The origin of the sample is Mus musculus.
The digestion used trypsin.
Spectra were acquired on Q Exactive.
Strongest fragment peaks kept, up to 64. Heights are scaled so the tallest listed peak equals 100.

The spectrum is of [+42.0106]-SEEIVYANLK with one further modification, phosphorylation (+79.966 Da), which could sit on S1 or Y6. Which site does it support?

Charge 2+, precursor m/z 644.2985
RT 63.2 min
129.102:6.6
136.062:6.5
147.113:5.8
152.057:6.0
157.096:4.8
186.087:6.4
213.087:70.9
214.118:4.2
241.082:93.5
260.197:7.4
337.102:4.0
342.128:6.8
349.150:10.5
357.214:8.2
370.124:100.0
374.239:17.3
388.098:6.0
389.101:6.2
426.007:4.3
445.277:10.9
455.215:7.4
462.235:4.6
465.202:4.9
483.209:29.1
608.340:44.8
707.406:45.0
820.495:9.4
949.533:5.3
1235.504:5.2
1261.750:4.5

The peptide is [+42.0106]-S[+79.9663]EEIVYANLK, with the modification on S1. A modification at S1 accounts for y5 at 608.340, y6 at 707.406 and y7 at 820.495, whereas one at Y6 does not.

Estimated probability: 99%
Fragment assignments: 370.124: b3-H3PO4, 241.082: b2-H3PO4, 707.406: y6, 608.340: y5, 483.209: b4-H3PO4, 374.239: y3, 445.277: y4, 349.150: int(YAN), 820.495: y7, 357.214: y3-NH3, 260.197: y2, 129.102: y1-H2O, 186.087: int(AN), 147.113: y1, 949.533: y8, 462.235: int(YANL)